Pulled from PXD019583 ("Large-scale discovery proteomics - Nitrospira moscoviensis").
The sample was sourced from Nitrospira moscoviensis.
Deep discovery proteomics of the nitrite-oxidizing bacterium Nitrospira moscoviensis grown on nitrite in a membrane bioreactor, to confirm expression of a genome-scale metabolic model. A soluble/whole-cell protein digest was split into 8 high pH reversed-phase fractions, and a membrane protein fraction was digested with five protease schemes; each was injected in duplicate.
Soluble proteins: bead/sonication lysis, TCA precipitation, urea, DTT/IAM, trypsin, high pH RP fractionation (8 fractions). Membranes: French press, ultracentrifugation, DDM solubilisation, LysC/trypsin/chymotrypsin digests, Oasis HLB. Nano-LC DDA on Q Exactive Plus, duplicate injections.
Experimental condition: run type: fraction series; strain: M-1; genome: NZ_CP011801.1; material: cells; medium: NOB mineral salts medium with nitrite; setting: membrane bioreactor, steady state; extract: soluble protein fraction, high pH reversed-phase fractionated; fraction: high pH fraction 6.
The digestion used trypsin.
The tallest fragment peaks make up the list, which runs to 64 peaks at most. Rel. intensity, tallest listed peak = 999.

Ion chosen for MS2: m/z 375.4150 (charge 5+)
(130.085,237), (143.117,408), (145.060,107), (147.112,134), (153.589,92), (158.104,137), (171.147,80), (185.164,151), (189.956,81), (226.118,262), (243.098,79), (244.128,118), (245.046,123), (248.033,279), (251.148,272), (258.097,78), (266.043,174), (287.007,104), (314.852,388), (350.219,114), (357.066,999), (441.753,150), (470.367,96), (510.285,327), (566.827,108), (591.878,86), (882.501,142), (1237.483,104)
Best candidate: GSVVEGIVLHHLKDLEK
Confidence: probable, 90%
Modified residues: none
Precursor error: -4.4 ppm
Share of listed intensity explained: 31%
Observed mass: 1872.039 Da
Marked peaks: 510.285 y8++ | 226.118 b3-H2O | 130.085 y1-NH3 | 441.753 y7++ | 882.501 y7 | 147.112 y1 | 244.128 b3 | 350.219 VLH internal | 566.827 y9++ | 145.060 b2